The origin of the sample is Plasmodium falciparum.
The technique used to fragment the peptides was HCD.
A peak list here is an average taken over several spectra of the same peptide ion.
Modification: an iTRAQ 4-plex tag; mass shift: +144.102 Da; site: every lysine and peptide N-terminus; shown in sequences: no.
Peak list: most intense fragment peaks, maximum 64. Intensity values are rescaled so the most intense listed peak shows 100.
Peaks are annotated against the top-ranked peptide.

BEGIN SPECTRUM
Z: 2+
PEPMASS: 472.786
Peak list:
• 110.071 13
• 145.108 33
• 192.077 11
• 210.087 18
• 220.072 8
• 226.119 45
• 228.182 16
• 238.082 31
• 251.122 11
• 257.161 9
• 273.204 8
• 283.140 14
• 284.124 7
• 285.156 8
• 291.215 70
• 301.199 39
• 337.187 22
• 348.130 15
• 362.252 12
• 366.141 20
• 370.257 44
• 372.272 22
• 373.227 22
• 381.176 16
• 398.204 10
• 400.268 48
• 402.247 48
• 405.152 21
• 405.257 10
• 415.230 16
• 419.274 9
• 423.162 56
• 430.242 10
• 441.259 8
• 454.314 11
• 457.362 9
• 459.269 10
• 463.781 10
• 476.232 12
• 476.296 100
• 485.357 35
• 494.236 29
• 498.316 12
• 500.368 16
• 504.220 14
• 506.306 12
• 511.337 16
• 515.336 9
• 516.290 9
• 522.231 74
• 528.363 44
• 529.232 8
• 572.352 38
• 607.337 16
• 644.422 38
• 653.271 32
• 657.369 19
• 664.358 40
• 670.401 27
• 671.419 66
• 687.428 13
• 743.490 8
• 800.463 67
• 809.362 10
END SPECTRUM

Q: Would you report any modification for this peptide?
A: No, there is none to report.

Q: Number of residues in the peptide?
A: The peptide is 8 residues long.

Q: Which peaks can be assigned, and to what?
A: y4 (402.247), y5 (515.336), y6 (572.352), y7 (671.419), b3 (430.242), b6 (657.369), p-H2O^2 (463.781), whole tag (145.108)

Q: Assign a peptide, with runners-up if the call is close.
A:
- EVGLGGIR | 99%

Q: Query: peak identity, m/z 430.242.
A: Peak at m/z 430.242, assigned b3: the first 3 residues (EVG), charge 1+.

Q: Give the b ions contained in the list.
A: b3 and b6.